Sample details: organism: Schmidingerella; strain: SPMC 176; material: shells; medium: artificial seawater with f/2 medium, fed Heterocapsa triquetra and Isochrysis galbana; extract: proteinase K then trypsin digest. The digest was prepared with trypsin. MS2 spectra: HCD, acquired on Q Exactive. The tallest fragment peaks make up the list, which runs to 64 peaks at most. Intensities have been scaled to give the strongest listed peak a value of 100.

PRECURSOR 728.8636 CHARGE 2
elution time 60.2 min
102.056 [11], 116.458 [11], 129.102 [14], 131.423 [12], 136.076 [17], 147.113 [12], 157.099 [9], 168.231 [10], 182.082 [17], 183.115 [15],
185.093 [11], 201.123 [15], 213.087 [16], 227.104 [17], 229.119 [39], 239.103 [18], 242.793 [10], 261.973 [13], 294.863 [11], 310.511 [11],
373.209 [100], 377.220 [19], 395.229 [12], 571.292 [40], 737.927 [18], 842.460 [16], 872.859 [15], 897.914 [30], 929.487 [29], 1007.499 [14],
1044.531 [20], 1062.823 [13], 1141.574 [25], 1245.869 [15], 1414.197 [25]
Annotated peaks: 147.113: y1 | 373.209: y3 | 842.460: y7 | 929.487: y8 | 1044.531: y9 | 1141.574: y10 | 571.292: y10^2 | 229.119: b2 | 129.102: y1-H2O | 201.123: a2 | 157.099: SP-CO internal | 185.093: SP internal | 213.087: PD internal | 227.104: PE internal | 102.056: E immonium
Best candidate: IDSPDSLENIPEK
Reliability: confident, 99%
Mods: none
Monoisotopic mass: 1455.7093 Da
Explained intensity: 55%
Bond coverage: 7 of 12
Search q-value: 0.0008
Measured neutral mass: 1455.713 Da
Termini: one end was not made by the enzyme